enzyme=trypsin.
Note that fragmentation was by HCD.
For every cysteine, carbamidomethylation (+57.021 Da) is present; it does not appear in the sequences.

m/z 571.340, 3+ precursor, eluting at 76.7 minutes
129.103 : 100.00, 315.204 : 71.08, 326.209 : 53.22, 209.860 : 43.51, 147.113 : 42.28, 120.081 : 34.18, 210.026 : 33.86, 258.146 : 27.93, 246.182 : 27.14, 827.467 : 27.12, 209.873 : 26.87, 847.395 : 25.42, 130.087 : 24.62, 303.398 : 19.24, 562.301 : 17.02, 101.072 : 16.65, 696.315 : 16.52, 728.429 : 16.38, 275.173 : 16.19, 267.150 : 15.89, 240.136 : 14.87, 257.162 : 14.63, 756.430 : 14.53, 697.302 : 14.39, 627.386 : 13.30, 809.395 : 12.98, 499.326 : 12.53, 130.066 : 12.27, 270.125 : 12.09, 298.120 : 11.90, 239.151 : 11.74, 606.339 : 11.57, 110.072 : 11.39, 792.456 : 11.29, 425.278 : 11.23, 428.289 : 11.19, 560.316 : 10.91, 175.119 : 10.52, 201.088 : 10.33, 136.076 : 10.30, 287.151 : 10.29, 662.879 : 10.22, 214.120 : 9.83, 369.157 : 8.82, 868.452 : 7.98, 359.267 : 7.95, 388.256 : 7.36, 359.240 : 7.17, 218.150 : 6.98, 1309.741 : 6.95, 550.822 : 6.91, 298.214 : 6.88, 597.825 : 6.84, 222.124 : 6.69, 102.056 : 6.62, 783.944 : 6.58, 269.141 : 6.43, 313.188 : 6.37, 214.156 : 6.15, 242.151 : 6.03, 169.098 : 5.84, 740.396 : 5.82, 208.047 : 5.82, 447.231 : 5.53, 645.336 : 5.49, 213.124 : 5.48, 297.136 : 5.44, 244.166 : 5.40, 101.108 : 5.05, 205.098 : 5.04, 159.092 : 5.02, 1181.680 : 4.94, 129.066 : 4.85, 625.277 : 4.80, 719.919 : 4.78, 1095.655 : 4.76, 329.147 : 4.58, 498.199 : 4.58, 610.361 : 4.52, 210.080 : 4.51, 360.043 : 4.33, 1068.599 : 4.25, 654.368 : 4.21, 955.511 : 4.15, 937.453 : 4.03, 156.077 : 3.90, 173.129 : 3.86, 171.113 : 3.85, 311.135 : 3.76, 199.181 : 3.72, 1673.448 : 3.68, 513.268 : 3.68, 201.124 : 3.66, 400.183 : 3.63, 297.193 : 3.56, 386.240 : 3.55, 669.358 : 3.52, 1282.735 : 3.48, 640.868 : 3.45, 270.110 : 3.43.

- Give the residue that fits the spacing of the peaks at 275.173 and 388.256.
  Between the peaks lies a gap of 113.083, matching leucine or isoleucine (L/I), for which the residue mass is 113.084.

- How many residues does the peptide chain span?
  15 residues in total.

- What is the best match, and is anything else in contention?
  KQFGRPLAANQLIQK (almost certain, 99%)

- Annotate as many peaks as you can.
  147.11 → y1
275.17 → y2
388.26 → y3
315.20 → y5^2
1095.66 → y10
728.43 → y13^2
792.46 → y14^2
257.16 → b2
606.34 → b11^2
662.88 → b12^2
129.10 → y1-H2O
130.09 → y1-NH3
258.15 → y2-NH3
719.92 → y13-NH3^2
783.94 → y14-NH3^2
239.15 → b2-H2O
240.14 → b2-NH3
222.12 → b4-H2O^2
597.83 → b11-NH3^2
654.37 → b12-NH3^2
101.11 → a1
101.07 → Imm-Q
120.08 → Imm-F
Likely also present: QWAEQALPAK, 2+, precursor 571.31. Ions: y2 218.15, y4 428.29, y5 499.33, y6 627.39, y7 756.43, y8 827.47